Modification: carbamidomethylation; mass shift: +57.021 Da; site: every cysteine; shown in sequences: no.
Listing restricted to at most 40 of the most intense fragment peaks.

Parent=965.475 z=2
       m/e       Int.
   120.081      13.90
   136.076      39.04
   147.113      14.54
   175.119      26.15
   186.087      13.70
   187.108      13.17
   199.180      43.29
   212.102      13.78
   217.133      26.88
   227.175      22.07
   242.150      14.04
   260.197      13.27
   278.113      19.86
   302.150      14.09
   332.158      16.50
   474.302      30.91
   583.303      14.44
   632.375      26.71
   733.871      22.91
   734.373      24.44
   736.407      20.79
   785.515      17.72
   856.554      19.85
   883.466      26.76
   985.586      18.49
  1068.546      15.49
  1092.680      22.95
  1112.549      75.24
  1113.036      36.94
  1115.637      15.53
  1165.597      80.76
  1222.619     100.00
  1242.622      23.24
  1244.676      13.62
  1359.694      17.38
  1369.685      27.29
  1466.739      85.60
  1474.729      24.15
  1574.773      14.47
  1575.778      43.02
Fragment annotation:
175.119  y1
474.302  y4
883.466  y7
1068.546  y9
1165.597  y10
583.303  y10^2+
1222.619  y11
1369.685  y12
1466.739  y13
733.871  y13^2+
187.108  b2
332.158  b3-H2O
186.087  GQ internal
212.102  NP internal
278.113  YN internal
302.150  PFG internal
120.081  imm(F)
136.076  imm(Y)
734.373  y13^2+ M+1
Interpretation: VSYNPFGPGQFFDLSVR, confident
PTMs: none
Formula: C91H128N22O25
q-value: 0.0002
Residues the ladder does not order: V1-S2, Y3-N4, G9-Q10, F11-D13, L14-V16

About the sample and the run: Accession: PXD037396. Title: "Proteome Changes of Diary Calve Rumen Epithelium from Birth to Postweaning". In terms of species, the sample is from Bos taurus. The study follows how the rumen epithelium of dairy calves changes in protein make-up from birth to after weaning. Male Holstein calves were sampled at day 0, 30, 60 and 90 of age, five per age. Their rumen epithelium was profiled by label-free shotgun proteomics. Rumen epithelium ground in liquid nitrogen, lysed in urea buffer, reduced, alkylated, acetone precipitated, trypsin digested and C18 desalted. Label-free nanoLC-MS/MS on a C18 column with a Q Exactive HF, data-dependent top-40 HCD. Experimental condition: strain: Holstein; material: rumen epithelium. Protease for the digest: trypsin. Instrument: Q Exactive HF; fragmentation: HCD.